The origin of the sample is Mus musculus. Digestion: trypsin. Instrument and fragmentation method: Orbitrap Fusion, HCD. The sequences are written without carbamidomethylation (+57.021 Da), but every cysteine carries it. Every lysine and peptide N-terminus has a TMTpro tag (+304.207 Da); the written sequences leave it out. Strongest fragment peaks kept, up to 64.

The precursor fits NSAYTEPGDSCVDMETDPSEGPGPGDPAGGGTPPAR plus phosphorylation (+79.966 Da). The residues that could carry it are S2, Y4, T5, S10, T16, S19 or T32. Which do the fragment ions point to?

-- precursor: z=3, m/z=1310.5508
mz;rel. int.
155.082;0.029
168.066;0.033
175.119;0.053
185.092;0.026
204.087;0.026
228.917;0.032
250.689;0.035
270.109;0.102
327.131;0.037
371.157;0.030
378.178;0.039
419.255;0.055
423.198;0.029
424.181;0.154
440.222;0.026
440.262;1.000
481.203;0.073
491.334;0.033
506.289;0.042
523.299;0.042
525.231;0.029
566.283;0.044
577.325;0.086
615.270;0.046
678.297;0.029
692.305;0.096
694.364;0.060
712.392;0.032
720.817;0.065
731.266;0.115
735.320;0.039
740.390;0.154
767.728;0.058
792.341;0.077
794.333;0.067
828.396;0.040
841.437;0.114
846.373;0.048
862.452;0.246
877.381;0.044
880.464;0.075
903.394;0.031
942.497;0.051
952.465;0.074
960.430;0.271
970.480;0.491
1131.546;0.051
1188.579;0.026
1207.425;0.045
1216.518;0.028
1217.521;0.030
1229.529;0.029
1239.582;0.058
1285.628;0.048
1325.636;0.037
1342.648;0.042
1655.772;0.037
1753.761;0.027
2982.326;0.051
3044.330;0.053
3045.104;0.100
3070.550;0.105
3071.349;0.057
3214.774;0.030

Checked against y15++ at 692.305, y8 at 792.341 and y10 at 960.430: T32 fits, no fit for S19. Localization to T32 is in line with y15++ at 692.305, y8 at 792.341 and y10 at 960.430; localization to T16 is not. Looking at y15++ at 692.305, y8 at 792.341 and y10 at 960.430, the match is with T32, not with S10. It sits on T32: NSAYTEPGDSCVDMETDPSEGPGPGDPAGGGT[+79.9663]PPAR.

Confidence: very strong, 99%
Peak annotations: 155.08 [int. PG] | 175.12 [y1] | 185.09 [int. PS] | 270.11 [int. PGD] | 327.13 [int. GPGD] | 371.16 [int. PSEG] | 419.26 [b1] | 424.18 [int. PGPGD] | 440.26 [y4] | 506.29 [b2] | 523.30 [y5-H3PO4] | 525.23 [int. PSEGPG] | 566.28 [y13-H3PO4++] | 577.33 [b3] | 615.27 [y13++] | 678.30 [y6] | 692.31 [y15++] | 694.36 [y8-H3PO4] | 712.39 [a4] | 720.82 [y16++] | 735.32 [y7] | 740.39 [b4] | 792.34 [y8] | 828.40 [y19-H3PO4++] | 841.44 [b5] | 862.45 [y10-H3PO4] | 877.38 [y19++] | 952.47 [b6-H2O] | 960.43 [y10] | 970.48 [b6] | 1131.55 [y13-H3PO4] | 1188.58 [y14-H3PO4] | 1229.53 [y13] | 1239.58 [b9] | 1285.63 [y15-H3PO4] | 1342.65 [y16-H3PO4] | 1655.77 [y19-H3PO4] | 1753.76 [y19]